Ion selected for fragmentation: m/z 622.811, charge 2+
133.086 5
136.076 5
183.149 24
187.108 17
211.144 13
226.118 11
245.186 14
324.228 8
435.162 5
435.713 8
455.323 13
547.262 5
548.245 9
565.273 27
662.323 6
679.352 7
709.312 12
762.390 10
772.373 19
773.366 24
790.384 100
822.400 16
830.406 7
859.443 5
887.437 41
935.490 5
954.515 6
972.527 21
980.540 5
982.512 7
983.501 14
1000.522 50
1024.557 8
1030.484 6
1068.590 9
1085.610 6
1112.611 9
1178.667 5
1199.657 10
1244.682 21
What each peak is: 709.312 (b6), 822.400 (b7), 935.490 (b8), 187.108 (a2), 136.076 (imm(Y))
Leading candidate: DVHDIELLQY
Match confidence: 0.85
PTMs: none
Chemical formula: C56H85N13O19
Bonds covered: 3 of 9

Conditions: Derived from Homo sapiens. Sample conditions: material: primary tumor tissue (colon); clinical group: colorectal adenocarcinoma; extract: HLA class I peptides (W6/32 immunoprecipitation). These are peptides measured without any protease digest. The mass spectrometer used for acquisition was Orbitrap Ascend.